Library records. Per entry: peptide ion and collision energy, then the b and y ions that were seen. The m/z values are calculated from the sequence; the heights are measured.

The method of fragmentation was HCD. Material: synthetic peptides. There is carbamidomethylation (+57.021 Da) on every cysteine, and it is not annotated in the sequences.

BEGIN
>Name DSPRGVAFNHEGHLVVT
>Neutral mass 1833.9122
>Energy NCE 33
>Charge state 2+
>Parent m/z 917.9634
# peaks
110.071 / 11 [imm(H)]
203.066 / 1 [b2]
219.134 / 3 [y2]
456.220 / 4 [b4]
541.262 / 6 [b10^2]
568.345 / 2 [y5]
576.793 / 2 [y10^2]
605.784 / 15 [b11^2]
612.310 / 3 [b6]
612.312 / 3 [y11^2]
634.294 / 21 [b12^2]
683.347 / 3 [b7]
702.824 / 100 [b13^2]
759.366 / 66 [b14^2]
808.900 / 57 [b15^2]
816.934 / 2 [y15^2]
830.416 / 5 [b8]
858.434 / 22 [b16^2]
860.450 / 7 [y16^2]
891.468 / 1 [y8]
944.458 / 9 [b9]
1005.511 / 1 [y9]
1081.517 / 9 [b10]
1152.580 / 2 [y10]
1210.560 / 10 [b11]
1267.581 / 9 [b12]
END

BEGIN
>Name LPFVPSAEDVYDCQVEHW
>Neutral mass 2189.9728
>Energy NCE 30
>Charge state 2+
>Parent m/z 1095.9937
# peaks
205.097 / 1 [y1]
211.144 / 40 [b2]
342.156 / 24 [y2]
358.213 / 100 [b3]
457.281 / 48 [b4]
471.199 / 7 [y3]
554.334 / 1 [b5]
570.267 / 4 [y4]
641.366 / 1 [b6]
698.326 / 3 [y5]
712.403 / 1 [b7]
841.445 / 1 [b8]
858.356 / 13 [y6]
867.857 / 13 [y14^2]
917.391 / 2 [y15^2]
973.383 / 7 [y7]
993.949 / 1 [b17^2]
1039.452 / 2 [y17^2]
1136.447 / 10 [y8]
1218.604 / 1 [b11]
1235.515 / 7 [y9]
1333.631 / 1 [b12]
1350.542 / 4 [y10]
1479.584 / 3 [y11]
1493.662 / 1 [b13]
1550.622 / 3 [y12]
1621.720 / 1 [b14]
1637.654 / 3 [y13]
1734.706 / 26 [y14]
1833.775 / 1 [y15]
1980.843 / 1 [y16]
END

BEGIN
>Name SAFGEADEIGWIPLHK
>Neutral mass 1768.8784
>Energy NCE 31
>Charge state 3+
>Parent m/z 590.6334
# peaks
147.113 / 16 [y1]
159.076 / 32 [b2]
284.172 / 16 [y2]
306.145 / 6 [b3]
363.166 / 3 [b4]
425.750 / 6 [y7^2]
482.292 / 6 [y8^2]
494.309 / 100 [y4]
546.814 / 3 [y9^2]
604.327 / 5 [y10^2]
607.393 / 22 [y5]
639.846 / 8 [y11^2]
704.367 / 11 [y12^2]
732.878 / 26 [y13^2]
793.472 / 13 [y6]
806.412 / 21 [y14^2]
850.493 / 59 [y7]
963.577 / 12 [y8]
1207.647 / 5 [y10]
END